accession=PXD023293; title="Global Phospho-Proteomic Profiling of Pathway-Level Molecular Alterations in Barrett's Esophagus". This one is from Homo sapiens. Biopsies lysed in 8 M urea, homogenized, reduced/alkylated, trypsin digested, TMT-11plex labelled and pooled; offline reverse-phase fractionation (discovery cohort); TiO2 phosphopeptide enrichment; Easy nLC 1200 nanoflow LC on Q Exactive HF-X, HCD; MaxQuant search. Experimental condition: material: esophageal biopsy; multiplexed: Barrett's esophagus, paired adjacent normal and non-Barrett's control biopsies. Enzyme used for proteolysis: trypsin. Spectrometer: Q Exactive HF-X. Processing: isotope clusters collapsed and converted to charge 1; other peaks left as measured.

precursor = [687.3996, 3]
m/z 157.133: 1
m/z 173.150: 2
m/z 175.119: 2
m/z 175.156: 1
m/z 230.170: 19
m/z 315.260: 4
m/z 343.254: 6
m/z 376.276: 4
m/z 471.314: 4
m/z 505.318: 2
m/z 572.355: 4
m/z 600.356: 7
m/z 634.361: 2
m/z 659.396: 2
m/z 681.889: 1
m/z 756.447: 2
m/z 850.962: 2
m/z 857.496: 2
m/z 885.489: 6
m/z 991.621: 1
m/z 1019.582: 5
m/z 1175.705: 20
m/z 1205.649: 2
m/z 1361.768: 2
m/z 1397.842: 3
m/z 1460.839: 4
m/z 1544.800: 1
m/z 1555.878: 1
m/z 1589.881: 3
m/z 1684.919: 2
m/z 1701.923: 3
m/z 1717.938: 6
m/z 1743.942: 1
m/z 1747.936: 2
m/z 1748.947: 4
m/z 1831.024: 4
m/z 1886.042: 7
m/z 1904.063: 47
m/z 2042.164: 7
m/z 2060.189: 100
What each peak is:
  376.28 y1 +K[TMT6plex]
  505.32 y2 +E
  634.36 y3 +E
  991.62 y4 +K[TMT6plex]
  1175.71 y6 +PS
  1361.77 y8 +GE
  1460.84 y9 +V
  1589.88 y10 +E
  1717.94 y11 +Q
  343.25 b1 +[TMT6plex]-I
  471.31 b2 +Q
  600.36 b3 +E
  756.45 b5 +VG
  885.49 b6 +E
  1555.88 b10
  1684.92 b11 +E
  850.96 y11-NH3^2
  315.26 a1
  857.50 a6
  2060.19 precursor
  230.17 intact tag
Peptide candidates:
1) [TMT6plex]-IQEVGEPSK[TMT6plex]EEK[TMT6plex] | 99%
Modified residues: a TMT 6/10/11-plex tag on the N-terminus, a TMT 6/10/11-plex tag on K9 and a TMT 6/10/11-plex tag on K12; Formula: C82[13C]12H157N18[15N]3O29; Theoretical neutral mass: 2059.1770 Da; Precursor mass error: +0.0 ppm; Bonds covered: 10 of 11; Residues whose order the peaks leave open: P7-S8